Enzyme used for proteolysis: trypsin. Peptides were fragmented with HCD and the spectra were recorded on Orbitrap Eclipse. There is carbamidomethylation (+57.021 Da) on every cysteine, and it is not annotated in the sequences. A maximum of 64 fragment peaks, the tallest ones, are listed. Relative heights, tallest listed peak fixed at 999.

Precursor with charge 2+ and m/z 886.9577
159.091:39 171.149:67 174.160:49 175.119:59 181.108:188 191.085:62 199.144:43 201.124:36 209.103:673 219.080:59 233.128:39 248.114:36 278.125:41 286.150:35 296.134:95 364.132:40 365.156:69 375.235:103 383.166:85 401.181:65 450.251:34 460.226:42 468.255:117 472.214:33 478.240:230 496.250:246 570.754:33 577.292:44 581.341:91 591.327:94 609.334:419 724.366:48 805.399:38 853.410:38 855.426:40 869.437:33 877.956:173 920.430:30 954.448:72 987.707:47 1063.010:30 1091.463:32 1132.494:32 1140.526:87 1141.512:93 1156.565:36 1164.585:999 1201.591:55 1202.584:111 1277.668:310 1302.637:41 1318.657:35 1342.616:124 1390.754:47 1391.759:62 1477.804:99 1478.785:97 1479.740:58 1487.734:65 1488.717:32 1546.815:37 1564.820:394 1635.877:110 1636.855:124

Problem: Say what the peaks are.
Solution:
175.119,y1
181.108,a2
201.124,int. SI
209.103,b2
278.125,b3-H2O
296.134,b3
365.156,b4-H2O
375.235,y3
383.166,b4
468.255,a5
478.240,b5-H2O
496.250,b5
577.292,y5
581.341,a6
591.327,b6-H2O
609.334,b6
724.366,y6
853.410,y7
877.956,p-H2O^2
954.448,y8
1164.585,y10
1277.668,y11
1390.754,y12
1391.759,y12 M+1
1546.815,y14-H2O
1564.820,y14

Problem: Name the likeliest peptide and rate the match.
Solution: HASSILPITEFSDISR - 99%

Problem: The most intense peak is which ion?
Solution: The ion at m/z 1164.585 is y10, corresponding to the last 10 residues (PITEFSDISR), charge 1+.

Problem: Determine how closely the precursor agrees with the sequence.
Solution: Compared with the calculated m/z (886.9625), the error amounts to -5.4 ppm.

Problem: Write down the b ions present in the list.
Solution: b2, b3, b4, b5 and b6.

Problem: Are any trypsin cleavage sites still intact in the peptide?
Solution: Zero missed sites.